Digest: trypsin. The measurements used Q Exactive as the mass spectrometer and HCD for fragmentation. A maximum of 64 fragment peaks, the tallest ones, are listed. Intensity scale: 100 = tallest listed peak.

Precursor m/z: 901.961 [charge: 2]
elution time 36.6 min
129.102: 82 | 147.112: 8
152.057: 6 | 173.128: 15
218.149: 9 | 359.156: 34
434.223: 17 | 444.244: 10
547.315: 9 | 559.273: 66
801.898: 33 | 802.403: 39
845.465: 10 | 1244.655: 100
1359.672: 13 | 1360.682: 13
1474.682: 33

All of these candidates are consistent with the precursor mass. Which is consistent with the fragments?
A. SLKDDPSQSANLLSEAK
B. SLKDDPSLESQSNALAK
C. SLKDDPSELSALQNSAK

A; SLKDDPSQSANLLSEAK. Matching b and y ions: 11 for A, 8 for B and 8 for C.

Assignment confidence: secure
Ions assigned:
y1-H2O	129.102
y1	147.112
a2	173.128
y2	218.149
internal KDD	359.156
y4	434.223
b4	444.244
y5	547.315
b5	559.273
y15++	801.898
y15++ isotope	802.403
y8	845.465
y12	1244.655
y13	1359.672
y13 isotope	1360.682
y14	1474.682